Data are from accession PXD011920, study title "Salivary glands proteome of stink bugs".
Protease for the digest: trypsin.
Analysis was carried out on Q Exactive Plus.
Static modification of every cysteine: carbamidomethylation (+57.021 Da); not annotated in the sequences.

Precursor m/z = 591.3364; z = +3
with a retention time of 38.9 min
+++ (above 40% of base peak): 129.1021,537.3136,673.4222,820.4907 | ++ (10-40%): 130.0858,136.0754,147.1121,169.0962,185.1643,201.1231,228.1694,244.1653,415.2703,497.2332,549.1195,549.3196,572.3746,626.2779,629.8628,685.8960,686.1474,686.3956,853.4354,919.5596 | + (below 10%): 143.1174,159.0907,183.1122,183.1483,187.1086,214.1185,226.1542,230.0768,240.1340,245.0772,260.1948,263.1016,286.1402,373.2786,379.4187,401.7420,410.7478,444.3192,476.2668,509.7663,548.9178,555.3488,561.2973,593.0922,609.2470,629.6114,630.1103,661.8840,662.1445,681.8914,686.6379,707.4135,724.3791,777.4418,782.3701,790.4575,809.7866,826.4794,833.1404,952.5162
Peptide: VKPAVNDEVFTQALLK, probability 0.99
Precursor error: -0.3 ppm | Bonds covered: 10 of 15
Marked peaks: 129.1021: y1-H2O, 130.0858: y1-NH3, 147.1121: y1, 228.1694: b2, 260.1948: y2, 373.2786: y3, 401.7420: y7-H2O++, 410.7478: y7++, 444.3192: y4, 497.2332: internal PAVND, 555.3488: y5-NH3, 572.3746: y5, 626.2779: internal PAVNDE, 673.4222: y6, 724.3791: y13++, 820.4907: y7, 853.4354: b8, 919.5596: y8, 952.5162: b9